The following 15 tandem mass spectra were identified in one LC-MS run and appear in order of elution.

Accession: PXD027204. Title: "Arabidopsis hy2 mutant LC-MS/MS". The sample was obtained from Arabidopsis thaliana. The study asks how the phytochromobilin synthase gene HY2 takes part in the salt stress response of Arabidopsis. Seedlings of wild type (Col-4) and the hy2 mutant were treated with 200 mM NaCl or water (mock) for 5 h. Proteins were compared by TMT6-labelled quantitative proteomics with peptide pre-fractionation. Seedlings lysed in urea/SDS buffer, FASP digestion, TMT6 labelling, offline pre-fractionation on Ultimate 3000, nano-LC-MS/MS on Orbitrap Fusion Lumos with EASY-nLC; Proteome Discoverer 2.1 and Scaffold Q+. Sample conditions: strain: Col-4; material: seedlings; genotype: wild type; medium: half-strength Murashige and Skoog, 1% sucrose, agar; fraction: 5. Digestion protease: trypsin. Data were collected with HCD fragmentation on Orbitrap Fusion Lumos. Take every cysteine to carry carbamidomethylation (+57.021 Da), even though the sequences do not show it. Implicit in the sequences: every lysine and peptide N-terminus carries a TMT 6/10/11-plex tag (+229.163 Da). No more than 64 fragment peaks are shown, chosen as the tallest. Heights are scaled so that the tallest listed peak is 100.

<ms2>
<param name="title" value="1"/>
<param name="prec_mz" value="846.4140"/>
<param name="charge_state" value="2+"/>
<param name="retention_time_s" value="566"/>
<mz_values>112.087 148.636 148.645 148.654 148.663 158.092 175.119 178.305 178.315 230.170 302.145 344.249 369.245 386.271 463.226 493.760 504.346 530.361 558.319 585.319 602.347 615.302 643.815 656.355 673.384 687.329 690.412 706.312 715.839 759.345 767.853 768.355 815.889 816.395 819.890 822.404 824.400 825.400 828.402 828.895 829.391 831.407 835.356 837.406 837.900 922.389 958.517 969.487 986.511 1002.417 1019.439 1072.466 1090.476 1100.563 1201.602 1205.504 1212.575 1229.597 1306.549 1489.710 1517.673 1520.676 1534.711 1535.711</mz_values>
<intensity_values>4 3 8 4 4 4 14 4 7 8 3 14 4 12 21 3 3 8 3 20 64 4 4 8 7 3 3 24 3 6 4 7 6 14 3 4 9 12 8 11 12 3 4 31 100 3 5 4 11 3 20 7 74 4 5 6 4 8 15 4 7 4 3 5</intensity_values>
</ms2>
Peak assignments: 175.119 [y1]; 463.226 [y5]; 706.312 [y8]; 835.356 [y9]; 922.389 [y10]; 1019.439 [y11]; 1090.476 [y12]; 1205.504 [y13]; 1306.549 [y14]; 386.271 [b1]; 602.347 [b3]; 673.384 [b4]; 986.511 [b7]; 493.760 [b7++]; 1100.563 [b9]; 1229.597 [b10]; 615.302 [b10++]; 643.815 [b11++]; 687.329 [b12++]; 715.839 [b13++]; 158.092 [y1-NH3]; 302.145 [y3-NH3]; 1002.417 [y11-NH3]; 1072.466 [y12-H2O]; 585.319 [b3-NH3]; 656.355 [b4-NH3]; 969.487 [b7-NH3]; 1212.575 [b10-NH3]; 958.517 [a7]; 1201.602 [a10]; 837.406 [prec-H2O++]; 837.900 [prec-NH3++]; 112.087 [imm R-NH3]; 230.170 [tag ion]
Call: RTDAPSEGGEGSGSR, firm, 99%
Modifications: only the fixed ones

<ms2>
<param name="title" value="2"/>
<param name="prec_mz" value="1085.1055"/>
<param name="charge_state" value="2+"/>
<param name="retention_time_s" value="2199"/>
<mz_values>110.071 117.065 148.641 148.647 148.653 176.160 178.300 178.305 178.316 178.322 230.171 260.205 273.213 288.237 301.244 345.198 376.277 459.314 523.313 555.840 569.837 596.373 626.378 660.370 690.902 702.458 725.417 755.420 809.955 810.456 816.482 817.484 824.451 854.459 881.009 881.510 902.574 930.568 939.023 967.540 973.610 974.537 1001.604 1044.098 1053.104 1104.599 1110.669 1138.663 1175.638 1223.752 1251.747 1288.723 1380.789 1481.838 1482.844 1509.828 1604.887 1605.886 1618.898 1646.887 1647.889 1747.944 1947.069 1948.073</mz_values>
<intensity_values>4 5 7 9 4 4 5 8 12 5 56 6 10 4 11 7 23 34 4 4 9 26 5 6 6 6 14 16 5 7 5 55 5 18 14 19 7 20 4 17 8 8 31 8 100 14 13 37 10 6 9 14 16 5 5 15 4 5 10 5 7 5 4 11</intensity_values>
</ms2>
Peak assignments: 376.277 [y1]; 523.313 [y2]; 660.370 [y3]; 345.198 [b1]; 702.458 [b2]; 817.484 [b3]; 930.568 [b4]; 1001.604 [b5]; 1138.663 [b6]; 569.837 [b6++]; 1251.747 [b7]; 626.378 [b7++]; 1380.789 [b8]; 690.902 [b8++]; 1509.828 [b9]; 755.420 [b9++]; 1646.887 [b10]; 459.314 [y2-CH4SO]; 596.373 [y3-CH4SO]; 725.417 [y4-CH4SO]; 854.459 [y5-CH4SO]; 967.540 [y6-CH4SO]; 1104.599 [y7-CH4SO]; 1175.638 [y8-CH4SO]; 1288.723 [y9-CH4SO]; 902.574 [a4]; 973.610 [a5]; 1110.669 [a6]; 1223.752 [a7]; 1481.838 [a9]; 1618.898 [a10]; 1053.104 [prec-CH4SO++]; 110.071 [imm H]; 230.171 [tag ion]; 1482.844 [a9 iso1]; 1647.889 [b10 iso1]
Call: DKDLAHIEEHM[Oxidation]K, firm, 99%
Modifications: oxidation on M11

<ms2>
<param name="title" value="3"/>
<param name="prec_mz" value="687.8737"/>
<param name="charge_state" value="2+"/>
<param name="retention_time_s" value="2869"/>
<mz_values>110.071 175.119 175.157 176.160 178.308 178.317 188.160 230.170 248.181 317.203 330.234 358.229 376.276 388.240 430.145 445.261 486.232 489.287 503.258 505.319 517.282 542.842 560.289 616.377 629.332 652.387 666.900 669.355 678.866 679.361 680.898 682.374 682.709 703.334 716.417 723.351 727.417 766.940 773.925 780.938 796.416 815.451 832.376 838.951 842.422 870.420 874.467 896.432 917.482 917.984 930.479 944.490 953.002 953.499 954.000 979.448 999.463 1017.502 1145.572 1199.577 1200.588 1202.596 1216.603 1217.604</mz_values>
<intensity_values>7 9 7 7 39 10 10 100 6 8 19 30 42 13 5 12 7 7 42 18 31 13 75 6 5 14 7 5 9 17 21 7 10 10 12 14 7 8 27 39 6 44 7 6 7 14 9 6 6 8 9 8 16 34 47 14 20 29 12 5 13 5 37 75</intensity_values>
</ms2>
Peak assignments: 376.276 [y1]; 505.319 [y2]; 652.387 [y3]; 815.451 [y4]; 930.479 [y5]; 1017.502 [y6]; 358.229 [b1]; 445.261 [b2]; 560.289 [b3]; 723.351 [b4]; 870.420 [b5]; 999.463 [b6]; 330.234 [a1]; 842.422 [a5]; 678.866 [prec-H2O++]; 679.361 [prec-NH3++]; 230.170 [tag ion]
Call: QSDYFEK, good, 90%
Modifications: only the fixed ones | Protein match: Single-stranded DNA-binding protein WHY3, chloroplastic (WHY3, Q66GR6) | Residues: 60-66
Likely also present: SAEPIKFEAEPSSGR [z=3] - 175.119 [y1]; 388.240 [b2]; 503.258 [y5]; 517.282 [b3]; 703.334 [y7]; 727.417 [b5]; 832.376 [y8]; 979.448 [y9]

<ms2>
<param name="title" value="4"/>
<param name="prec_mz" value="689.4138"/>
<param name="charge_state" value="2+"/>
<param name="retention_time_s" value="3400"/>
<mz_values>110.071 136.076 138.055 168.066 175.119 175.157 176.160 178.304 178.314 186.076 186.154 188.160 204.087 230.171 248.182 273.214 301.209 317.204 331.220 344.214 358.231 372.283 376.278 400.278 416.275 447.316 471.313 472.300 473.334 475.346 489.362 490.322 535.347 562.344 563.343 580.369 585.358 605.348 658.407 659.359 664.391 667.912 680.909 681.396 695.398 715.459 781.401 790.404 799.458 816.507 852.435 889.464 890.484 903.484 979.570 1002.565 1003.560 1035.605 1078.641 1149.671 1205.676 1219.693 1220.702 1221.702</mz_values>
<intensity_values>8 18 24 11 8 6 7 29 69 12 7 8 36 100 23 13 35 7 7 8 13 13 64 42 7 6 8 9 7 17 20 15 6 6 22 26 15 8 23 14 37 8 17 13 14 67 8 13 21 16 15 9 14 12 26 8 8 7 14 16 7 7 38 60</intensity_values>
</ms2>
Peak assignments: 376.278 [y1]; 475.346 [y2]; 317.204 [b1]; 416.275 [b2]; 659.359 [b4]; 790.404 [b5]; 903.484 [b6]; 680.909 [prec-NH3++]; 230.171 [tag ion]
Call: SVNEMIVK, good, 90%
Modifications: only the fixed ones
Likely also present: AVYTPELK [z=2] - 400.278 [b2]; 489.362 [y2]; 563.343 [b3]; 664.391 [b4]; 715.459 [y4]; 816.507 [y5]; 890.484 [b6]; 979.570 [y6]; 1078.641 [y7]

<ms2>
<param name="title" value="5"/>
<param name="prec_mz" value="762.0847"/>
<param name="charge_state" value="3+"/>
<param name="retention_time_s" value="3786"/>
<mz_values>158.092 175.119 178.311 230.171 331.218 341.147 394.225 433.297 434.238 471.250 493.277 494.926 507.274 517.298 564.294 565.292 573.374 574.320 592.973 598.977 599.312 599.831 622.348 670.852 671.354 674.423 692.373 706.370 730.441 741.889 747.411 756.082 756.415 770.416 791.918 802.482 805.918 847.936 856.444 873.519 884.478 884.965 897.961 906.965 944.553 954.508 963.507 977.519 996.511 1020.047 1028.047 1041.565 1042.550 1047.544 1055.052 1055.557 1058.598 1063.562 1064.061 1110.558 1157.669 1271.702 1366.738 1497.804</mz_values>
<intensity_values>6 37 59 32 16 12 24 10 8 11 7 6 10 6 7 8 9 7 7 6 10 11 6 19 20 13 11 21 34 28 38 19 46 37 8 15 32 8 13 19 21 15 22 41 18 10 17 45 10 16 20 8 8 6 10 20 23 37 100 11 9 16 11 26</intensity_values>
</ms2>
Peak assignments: 175.119 [y1]; 573.374 [y5]; 674.423 [y6]; 802.482 [y7]; 873.519 [y8]; 944.553 [y9]; 1058.598 [y10]; 1157.669 [y11]; 1271.702 [y12]; 1497.804 [y14]; 977.519 [y18++]; 331.218 [b1]; 517.298 [b2]; 574.320 [b3]; 394.225 [b5++]; 507.274 [b7++]; 564.294 [b8++]; 670.852 [b10++]; 706.370 [b11++]; 741.889 [b12++]; 805.918 [b13++]; 856.444 [b14++]; 906.965 [b15++]; 963.507 [b16++]; 1020.047 [b17++]; 1055.557 [b18++]; 158.092 [y1-NH3]; 1041.565 [y10-NH3]; 692.373 [y13-NH3++]; 770.416 [b5-NH3]; 434.238 [b6-NH3++]; 996.511 [b7-NH3]; 1110.558 [b8-NH3]; 847.936 [b14-NH3++]; 897.961 [b15-H2O++]; 954.508 [b16-H2O++]; 756.082 [prec-H2O+++]; 756.415 [prec-NH3+++]; 341.147 [int PEN]; 230.171 [tag ion]; 671.354 [b10++ iso1]
Call: TWGGRPENVNAAQTTLLAR, firm, 99%
Modifications: only the fixed ones | Protein match: Fructose-bisphosphate aldolase 2, chloroplastic (FBA2, Q944G9) | Residues: 348-366

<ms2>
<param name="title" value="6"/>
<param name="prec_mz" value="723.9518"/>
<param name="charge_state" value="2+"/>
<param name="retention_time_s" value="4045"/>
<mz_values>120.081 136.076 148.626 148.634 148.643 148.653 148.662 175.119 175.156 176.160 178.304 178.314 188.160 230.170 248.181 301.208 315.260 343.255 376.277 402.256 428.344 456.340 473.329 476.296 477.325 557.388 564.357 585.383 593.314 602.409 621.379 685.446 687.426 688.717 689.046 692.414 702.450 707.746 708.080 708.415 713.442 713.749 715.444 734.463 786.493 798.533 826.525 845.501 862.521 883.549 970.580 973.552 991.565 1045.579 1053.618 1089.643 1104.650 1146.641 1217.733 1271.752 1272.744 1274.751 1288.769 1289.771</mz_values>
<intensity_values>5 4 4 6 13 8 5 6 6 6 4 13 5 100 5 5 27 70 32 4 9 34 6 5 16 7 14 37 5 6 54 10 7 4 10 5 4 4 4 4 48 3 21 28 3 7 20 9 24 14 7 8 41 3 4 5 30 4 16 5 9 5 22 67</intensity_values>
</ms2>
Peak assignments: 376.277 [y1]; 477.325 [y2]; 564.357 [y3]; 621.379 [y4]; 734.463 [y5]; 862.521 [y6]; 991.565 [y7]; 1104.650 [y8]; 343.255 [b1]; 456.340 [b2]; 585.383 [b3]; 713.442 [b4]; 826.525 [b5]; 883.549 [b6]; 970.580 [b7]; 845.501 [y6-NH3]; 973.552 [y7-H2O]; 1053.618 [b8-H2O]; 315.260 [a1]; 428.344 [a2]; 557.388 [a3]; 685.446 [a4]; 798.533 [a5]; 715.444 [prec-NH3++]; 230.170 [tag ion]
Call: LIEQLGSTK, firm, 99%
Modifications: only the fixed ones

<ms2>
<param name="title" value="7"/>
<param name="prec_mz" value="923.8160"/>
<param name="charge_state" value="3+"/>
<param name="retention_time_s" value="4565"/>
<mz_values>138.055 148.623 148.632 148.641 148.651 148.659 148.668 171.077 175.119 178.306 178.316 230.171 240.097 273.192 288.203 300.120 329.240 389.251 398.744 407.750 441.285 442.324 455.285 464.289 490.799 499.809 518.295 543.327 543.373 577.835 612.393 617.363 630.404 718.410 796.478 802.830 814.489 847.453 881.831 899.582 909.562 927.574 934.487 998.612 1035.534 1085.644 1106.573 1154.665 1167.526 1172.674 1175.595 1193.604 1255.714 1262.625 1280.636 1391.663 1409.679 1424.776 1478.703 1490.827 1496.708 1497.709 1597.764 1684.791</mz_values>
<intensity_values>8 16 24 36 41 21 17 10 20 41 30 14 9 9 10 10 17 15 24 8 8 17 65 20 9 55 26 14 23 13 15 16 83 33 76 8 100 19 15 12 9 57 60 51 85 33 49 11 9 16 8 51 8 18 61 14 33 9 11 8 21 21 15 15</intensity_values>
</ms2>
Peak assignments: 175.119 [y1]; 288.203 [y2]; 389.251 [y3]; 518.295 [y4]; 617.363 [y5]; 718.410 [y6]; 847.453 [y7]; 934.487 [y8]; 1035.534 [y9]; 1106.573 [y10]; 1193.604 [y11]; 1280.636 [y12]; 1409.679 [y13]; 1496.708 [y14]; 1597.764 [y15]; 1684.791 [y16]; 329.240 [b1]; 442.324 [b2]; 543.373 [b3]; 630.404 [b4]; 814.489 [b6]; 927.574 [b7]; 998.612 [b8]; 1085.644 [b9]; 1172.674 [b10]; 1175.595 [y11-H2O]; 1262.625 [y12-H2O]; 1391.663 [y13-H2O]; 1478.703 [y14-H2O]; 612.393 [b4-H2O]; 796.478 [b6-H2O]; 909.562 [b7-H2O]; 1154.665 [b10-H2O]; 1255.714 [b11-H2O]; 899.582 [a7]; 230.171 [tag ion]; 1497.709 [y14 iso1]
Call: VLTSPSIASSTSESSATSETVETLR, firm, 99%
Modifications: only the fixed ones

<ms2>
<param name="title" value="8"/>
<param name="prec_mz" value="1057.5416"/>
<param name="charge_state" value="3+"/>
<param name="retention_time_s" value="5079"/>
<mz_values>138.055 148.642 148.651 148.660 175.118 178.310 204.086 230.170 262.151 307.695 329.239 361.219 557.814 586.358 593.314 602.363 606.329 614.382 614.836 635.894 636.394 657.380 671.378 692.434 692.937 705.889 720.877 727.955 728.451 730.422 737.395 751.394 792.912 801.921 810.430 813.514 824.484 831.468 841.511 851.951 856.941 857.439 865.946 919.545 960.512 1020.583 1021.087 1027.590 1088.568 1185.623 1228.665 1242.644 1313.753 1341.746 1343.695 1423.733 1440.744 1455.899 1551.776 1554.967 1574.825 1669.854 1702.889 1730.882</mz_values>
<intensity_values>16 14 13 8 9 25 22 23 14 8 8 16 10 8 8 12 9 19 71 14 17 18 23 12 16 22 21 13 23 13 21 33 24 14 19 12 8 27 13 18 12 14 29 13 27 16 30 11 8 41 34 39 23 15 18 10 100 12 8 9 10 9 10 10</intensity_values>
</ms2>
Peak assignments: 175.118 [y1]; 262.151 [y2]; 361.219 [y3]; 602.363 [y5]; 730.422 [y6]; 831.468 [y7]; 960.512 [y8]; 1088.568 [y9]; 1185.623 [y10]; 593.314 [y10++]; 1242.644 [y11]; 1343.695 [y12]; 1440.744 [y13]; 720.877 [y13++]; 1669.854 [y15]; 614.382 [b3]; 307.695 [b3++]; 841.511 [b5]; 1027.590 [b6]; 557.814 [b7++]; 1228.665 [b8]; 614.836 [b8++]; 1341.746 [b9]; 671.378 [b9++]; 751.394 [b10++]; 801.921 [b11++]; 1730.882 [b12]; 865.946 [b12++]; 1551.776 [y14-NH3]; 824.484 [b5-NH3]; 792.912 [b11-H2O++]; 856.941 [b12-H2O++]; 857.439 [b12-NH3++]; 813.514 [a5]; 1313.753 [a9]; 1702.889 [a12]; 230.170 [tag ion]
Call: RLDNIWSNICTQPTGPQETQQIVSR, good, 90%
Modifications: only the fixed ones

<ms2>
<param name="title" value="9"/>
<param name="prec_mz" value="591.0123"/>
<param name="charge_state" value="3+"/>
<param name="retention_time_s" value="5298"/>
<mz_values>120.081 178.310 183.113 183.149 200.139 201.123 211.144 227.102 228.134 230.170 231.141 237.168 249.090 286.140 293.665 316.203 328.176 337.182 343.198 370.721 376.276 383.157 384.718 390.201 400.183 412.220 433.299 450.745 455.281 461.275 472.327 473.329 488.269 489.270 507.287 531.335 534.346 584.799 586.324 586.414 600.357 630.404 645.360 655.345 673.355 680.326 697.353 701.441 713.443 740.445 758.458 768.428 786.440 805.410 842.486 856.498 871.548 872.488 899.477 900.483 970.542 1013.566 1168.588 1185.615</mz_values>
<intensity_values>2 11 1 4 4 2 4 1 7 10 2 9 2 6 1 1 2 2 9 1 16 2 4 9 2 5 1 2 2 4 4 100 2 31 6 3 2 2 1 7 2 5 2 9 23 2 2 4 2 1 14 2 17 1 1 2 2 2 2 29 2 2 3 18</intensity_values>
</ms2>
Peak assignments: 376.276 [y1]; 473.329 [y2]; 237.168 [y2++]; 586.414 [y3]; 701.441 [y4]; 758.458 [y5]; 871.548 [y6]; 390.201 [b1]; 489.270 [b2]; 586.324 [b3]; 673.355 [b4]; 786.440 [b5]; 900.483 [b6]; 1013.566 [b7]; 1185.615 [b9]; 740.445 [y5-H2O]; 655.345 [b4-H2O]; 768.428 [b5-H2O]; 1168.588 [b9-NH3]; 461.275 [a2]; 645.360 [a4]; 872.488 [a6]; 183.113 [int SL-H2O]; 183.149 [int IP-CO]; 200.139 [int LN-CO]; 201.123 [int SL]; 211.144 [int IP]; 228.134 [int LN]; 286.140 [int LGD]; 400.183 [int NLGD]; 412.220 [int PSLN]; 230.170 [tag ion]
Call: CVPSLNLGDIPK, firm, 99%
Modifications: only the fixed ones

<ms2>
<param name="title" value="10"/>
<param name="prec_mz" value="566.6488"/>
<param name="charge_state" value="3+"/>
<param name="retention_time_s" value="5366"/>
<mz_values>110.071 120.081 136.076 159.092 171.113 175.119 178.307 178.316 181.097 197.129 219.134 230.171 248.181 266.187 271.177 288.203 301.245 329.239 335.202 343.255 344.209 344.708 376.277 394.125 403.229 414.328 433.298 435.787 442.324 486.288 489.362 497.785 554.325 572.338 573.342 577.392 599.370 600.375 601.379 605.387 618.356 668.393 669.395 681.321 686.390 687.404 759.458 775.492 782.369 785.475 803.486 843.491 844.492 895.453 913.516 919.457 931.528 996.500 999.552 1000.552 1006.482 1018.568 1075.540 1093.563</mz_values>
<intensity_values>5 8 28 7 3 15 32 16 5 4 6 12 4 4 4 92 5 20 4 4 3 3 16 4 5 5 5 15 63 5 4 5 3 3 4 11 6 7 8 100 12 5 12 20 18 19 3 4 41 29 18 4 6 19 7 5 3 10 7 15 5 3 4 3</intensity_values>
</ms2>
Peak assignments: 175.119 [y1]; 288.203 [y2]; 403.229 [y3]; 681.321 [y5]; 782.369 [y6]; 895.453 [y7]; 996.500 [y8]; 1093.563 [y9]; 329.239 [b1]; 442.324 [b2]; 605.387 [b3]; 803.486 [b5]; 271.177 [y2-NH3]; 1075.540 [y9-H2O]; 785.475 [b5-H2O]; 301.245 [a1]; 414.328 [a2]; 577.392 [a3]; 775.492 [a5]; 394.125 [int DYD]; 136.076 [imm Y]; 230.171 [tag ion]
Call: VLYPTLTDYDIR, firm, 99%
Modifications: only the fixed ones

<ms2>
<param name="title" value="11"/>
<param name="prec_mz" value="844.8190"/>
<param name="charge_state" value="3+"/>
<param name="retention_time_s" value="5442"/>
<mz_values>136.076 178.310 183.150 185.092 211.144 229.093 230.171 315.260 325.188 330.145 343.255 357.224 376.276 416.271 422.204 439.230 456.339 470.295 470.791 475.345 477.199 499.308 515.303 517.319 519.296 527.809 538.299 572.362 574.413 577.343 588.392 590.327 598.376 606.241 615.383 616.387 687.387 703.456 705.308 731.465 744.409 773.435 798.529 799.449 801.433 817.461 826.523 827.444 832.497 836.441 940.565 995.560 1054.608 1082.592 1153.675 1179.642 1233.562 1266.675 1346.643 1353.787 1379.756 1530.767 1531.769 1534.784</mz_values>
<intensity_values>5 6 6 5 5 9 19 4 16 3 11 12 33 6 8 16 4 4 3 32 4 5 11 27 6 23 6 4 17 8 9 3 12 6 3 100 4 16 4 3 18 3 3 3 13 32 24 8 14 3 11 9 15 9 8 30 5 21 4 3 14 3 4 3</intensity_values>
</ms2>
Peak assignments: 376.276 [y1]; 475.345 [y2]; 574.413 [y3]; 703.456 [y4]; 832.497 [y5]; 995.560 [y6]; 1082.592 [y7]; 1179.642 [y8]; 590.327 [y8++]; 1266.675 [y9]; 1379.756 [y10]; 416.271 [b2]; 517.319 [b3]; 616.387 [b4]; 826.523 [b6]; 940.565 [b7]; 1054.608 [b8]; 1153.675 [b9]; 1353.787 [b11]; 499.308 [b3-H2O]; 598.376 [b4-H2O]; 588.392 [a4]; 798.529 [a6]; 183.150 [int PI-CO]; 185.092 [int SP]; 211.144 [int PI]; 229.093 [int NN]; 325.188 [int PIN]; 439.230 [int PINN]; 477.199 [int PSYE]; 538.299 [int PINNV]; 606.241 [int PSYEE]; 705.308 [int PSYEEV]; 136.076 [imm Y]; 230.171 [tag ion]
Call: SVTVPINNVISPSYEEVVK, firm, 99%
Modifications: only the fixed ones

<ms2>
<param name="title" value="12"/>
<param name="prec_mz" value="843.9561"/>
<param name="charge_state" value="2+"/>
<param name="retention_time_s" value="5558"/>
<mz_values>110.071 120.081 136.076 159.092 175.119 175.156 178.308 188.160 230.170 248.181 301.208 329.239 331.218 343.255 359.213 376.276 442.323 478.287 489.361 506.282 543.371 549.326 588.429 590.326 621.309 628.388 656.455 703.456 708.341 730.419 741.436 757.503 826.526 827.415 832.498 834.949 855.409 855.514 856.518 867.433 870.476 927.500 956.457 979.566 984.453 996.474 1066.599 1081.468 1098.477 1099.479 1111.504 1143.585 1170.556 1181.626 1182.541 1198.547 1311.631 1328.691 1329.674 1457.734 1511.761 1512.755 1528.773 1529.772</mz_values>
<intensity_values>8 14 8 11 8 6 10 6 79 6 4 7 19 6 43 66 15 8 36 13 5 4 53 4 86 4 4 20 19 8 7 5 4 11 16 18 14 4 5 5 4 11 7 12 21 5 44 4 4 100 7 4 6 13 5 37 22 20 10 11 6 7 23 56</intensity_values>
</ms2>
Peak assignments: 376.276 [y1]; 489.361 [y2]; 588.429 [y3]; 703.456 [y4]; 832.498 [y5]; 979.566 [y6]; 1066.599 [y7]; 1181.626 [y8]; 1328.691 [y9]; 359.213 [b1]; 506.282 [b2]; 621.309 [b3]; 708.341 [b4]; 855.409 [b5]; 984.453 [b6]; 1099.479 [b7]; 1198.547 [b8]; 1311.631 [b9]; 1081.468 [b7-H2O]; 331.218 [a1]; 478.287 [a2]; 827.415 [a5]; 956.457 [a6]; 1170.556 [a8]; 834.949 [prec-H2O++]; 120.081 [imm F]; 230.170 [tag ion]
Call: EFDSFEDVLK, firm, 99%
Modifications: only the fixed ones

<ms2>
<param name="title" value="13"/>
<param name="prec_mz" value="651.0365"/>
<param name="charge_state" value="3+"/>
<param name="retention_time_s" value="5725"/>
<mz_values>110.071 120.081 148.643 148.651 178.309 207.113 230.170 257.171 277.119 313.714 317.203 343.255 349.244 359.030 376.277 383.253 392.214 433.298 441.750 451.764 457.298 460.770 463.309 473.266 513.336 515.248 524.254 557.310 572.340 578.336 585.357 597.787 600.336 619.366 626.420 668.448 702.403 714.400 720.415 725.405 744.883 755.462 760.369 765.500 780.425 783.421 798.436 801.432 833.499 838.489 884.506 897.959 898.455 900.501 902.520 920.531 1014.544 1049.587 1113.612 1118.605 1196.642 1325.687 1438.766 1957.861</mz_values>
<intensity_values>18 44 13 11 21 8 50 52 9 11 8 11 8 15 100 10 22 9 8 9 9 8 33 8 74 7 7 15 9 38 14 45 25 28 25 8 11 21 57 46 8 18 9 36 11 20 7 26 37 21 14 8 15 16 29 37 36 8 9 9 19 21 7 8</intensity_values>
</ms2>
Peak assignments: 376.277 [y1]; 513.336 [y2]; 257.171 [y2++]; 626.420 [y3]; 313.714 [y3++]; 755.462 [y4]; 884.506 [y5]; 1118.605 [y7]; 343.255 [b1]; 619.366 [b3]; 720.415 [b4]; 833.499 [b5]; 920.531 [b6]; 1196.642 [b8]; 1325.687 [b9]; 1438.766 [b10]; 1014.544 [y6-NH3]; 702.403 [b4-H2O]; 902.520 [b6-H2O]; 1049.587 [b7-H2O]; 277.119 [int FE]; 110.071 [imm H]; 120.081 [imm F]; 230.170 [tag ion]
Call: LFETISFEELHK, firm, 99%
Modifications: only the fixed ones | Protein match: Probable ethanolamine kinase (EMB1187, O81024) | Residues: 200-211

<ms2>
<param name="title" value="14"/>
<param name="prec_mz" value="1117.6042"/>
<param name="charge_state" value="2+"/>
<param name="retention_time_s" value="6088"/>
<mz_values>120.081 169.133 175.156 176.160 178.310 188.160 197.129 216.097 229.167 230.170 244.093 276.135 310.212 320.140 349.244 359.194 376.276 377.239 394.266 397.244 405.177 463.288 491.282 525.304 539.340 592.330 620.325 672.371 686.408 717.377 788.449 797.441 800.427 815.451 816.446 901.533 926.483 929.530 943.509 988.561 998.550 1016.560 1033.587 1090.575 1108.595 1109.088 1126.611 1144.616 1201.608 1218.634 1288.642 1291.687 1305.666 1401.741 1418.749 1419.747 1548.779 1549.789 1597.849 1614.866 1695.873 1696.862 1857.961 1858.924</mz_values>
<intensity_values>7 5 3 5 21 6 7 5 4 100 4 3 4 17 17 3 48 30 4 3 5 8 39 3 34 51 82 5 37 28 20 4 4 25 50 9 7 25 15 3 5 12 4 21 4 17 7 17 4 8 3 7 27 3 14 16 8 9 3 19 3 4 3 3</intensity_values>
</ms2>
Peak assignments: 376.276 [y1]; 539.340 [y2]; 686.408 [y3]; 815.451 [y4]; 943.509 [y5]; 1090.575 [y6]; 1218.634 [y7]; 1305.666 [y8]; 1418.749 [y9]; 1614.866 [y11]; 1857.961 [y13]; 377.239 [b1]; 491.282 [b2]; 620.325 [b3]; 717.377 [b4]; 816.446 [b5]; 929.530 [b6]; 1016.560 [b7]; 1144.616 [b8]; 1291.687 [b9]; 1419.747 [b10]; 1548.779 [b11]; 1695.873 [b12]; 1858.924 [b13]; 797.441 [y4-H2O]; 926.483 [y5-NH3]; 1201.608 [y7-NH3]; 1288.642 [y8-NH3]; 1597.849 [y11-NH3]; 998.550 [b7-H2O]; 1126.611 [b8-H2O]; 1401.741 [b10-H2O]; 349.244 [a1]; 463.288 [a2]; 592.330 [a3]; 788.449 [a5]; 901.533 [a6]; 988.561 [a7]; 1108.595 [prec-H2O++]; 1109.088 [prec-NH3++]; 169.133 [int PV-CO]; 197.129 [int PV]; 216.097 [int SQ]; 244.093 [int NE]; 276.135 [int QF]; 310.212 [int PVL]; 397.244 [int PVLS]; 405.177 [int FQE]; 525.304 [int PVLSQ]; 672.371 [int PVLSQF]; 120.081 [imm F]; 230.170 [tag ion]; 1549.789 [b11 iso1]; 1696.862 [b12 iso1]
Call: FNEPVLSQFQEFYK, firm, 99%
Modifications: only the fixed ones

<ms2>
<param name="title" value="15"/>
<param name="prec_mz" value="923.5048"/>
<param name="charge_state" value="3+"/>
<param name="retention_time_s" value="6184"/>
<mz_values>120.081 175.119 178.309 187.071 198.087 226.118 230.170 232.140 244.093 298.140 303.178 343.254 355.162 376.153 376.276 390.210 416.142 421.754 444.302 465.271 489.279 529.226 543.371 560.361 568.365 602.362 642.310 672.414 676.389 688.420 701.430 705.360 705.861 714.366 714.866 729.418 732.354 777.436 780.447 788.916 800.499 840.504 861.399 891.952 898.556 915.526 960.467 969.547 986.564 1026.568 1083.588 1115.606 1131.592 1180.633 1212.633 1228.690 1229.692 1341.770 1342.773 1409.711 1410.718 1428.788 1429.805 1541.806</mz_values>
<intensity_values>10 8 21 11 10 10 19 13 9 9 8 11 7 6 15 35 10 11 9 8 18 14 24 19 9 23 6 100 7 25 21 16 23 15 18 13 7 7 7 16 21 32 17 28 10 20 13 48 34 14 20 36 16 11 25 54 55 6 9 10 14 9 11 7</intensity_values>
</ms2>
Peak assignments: 175.119 [y1]; 232.140 [y2]; 303.178 [y3]; 390.210 [y4]; 489.279 [y5]; 602.362 [y6]; 701.430 [y7]; 800.499 [y8]; 915.526 [y9]; 986.564 [y10]; 1115.606 [y11]; 1228.690 [y12]; 1341.770 [y13]; 343.254 [b1]; 444.302 [b2]; 543.371 [b3]; 672.414 [b4]; 840.504 [b6]; 969.547 [b7]; 1026.568 [b8]; 1083.588 [b9]; 1212.633 [b10]; 1409.711 [b12-H2O]; 187.071 [int EG]; 244.093 [int EGG]; 298.140 [int EPA]; 355.162 [int PAEG]; 230.170 [tag ion]; 1229.692 [y12 iso1]; 1342.773 [y13 iso1]; 1410.718 [b12-H2O iso1]
Call: LTVEPAEGGEQSILEADVVLVSAGR, firm, 99%
Modifications: only the fixed ones | Protein match: Dihydrolipoyl dehydrogenase 1, mitochondrial (LPD1, Q9M5K3) | Residues: 290-314